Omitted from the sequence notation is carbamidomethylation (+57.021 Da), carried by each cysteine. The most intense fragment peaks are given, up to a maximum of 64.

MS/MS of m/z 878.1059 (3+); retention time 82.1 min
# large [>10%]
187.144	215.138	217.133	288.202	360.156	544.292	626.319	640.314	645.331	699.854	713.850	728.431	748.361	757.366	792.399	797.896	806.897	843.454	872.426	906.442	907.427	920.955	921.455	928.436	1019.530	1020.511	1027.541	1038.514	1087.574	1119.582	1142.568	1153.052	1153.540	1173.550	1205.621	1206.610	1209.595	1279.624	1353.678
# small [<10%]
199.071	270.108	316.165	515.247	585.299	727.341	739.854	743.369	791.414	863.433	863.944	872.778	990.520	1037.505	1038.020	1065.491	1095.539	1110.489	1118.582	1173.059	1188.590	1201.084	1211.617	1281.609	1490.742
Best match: TILDDLRAEDHFSVIDFNQN[Deamidated]IR (confidence 90%) or TILDDLRAEDHFSVIDFNQ[Deamidated]NIR (confidence 5%)
Localization is not certain.
Mods: deamidation on N20; Calculated monoisotopic mass: 2631.2929 Da; Error: +1.1 ppm; Source protein: Inter-alpha-trypsin inhibitor heavy chain H2 (ITIH2, P19823); Protein positions: 335-356; Species: Homo sapiens
Fragment assignments (best match):
| m/z | ion |
|---|---|
| 187.144 | a2 |
| 215.138 | b2 |
| 288.202 | y2 |
| 640.314 | b11(2+) |
| 645.331 | y5 |
| 713.850 | b12(2+) |
| 748.361 | b13-18(2+) |
| 757.366 | b13(2+) |
| 792.399 | y6 |
| 797.896 | b14-18(2+) |
| 806.897 | b14(2+) |
| 863.433 | b15(2+) |
| 872.426 | prec-17(3+) |
| 907.427 | y7 |
| 920.955 | b16(2+) |
| 921.455 | b16(2+) iso1 |
| 1020.511 | y8 |
| 1027.541 | b9 |
| 1038.020 | y17(2+) |
| 1038.514 | y17(2+) iso1 |
| 1095.539 | y18(2+) |
| 1119.582 | y9 |
| 1142.568 | b10 |
| 1153.052 | y19(2+) |
| 1173.059 | b20(2+) |
| 1173.550 | b20(2+) iso1 |
| 1188.590 | y10-18 |
| 1201.084 | y20-17(2+) |
| 1206.610 | y10 |
| 1209.595 | y20(2+) |
| 1279.624 | b11 |
| 1353.678 | y11 |
| 1490.742 | y12 |

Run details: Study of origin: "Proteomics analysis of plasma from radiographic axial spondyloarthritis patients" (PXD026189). Sample organism: Homo sapiens. Sample conditions: material: depleted plasma; treatment: adalimumab; clinical group: axial spondyloarthritis, non-responder. For digestion, trypsin was used. Source instrument: Q Exactive HF.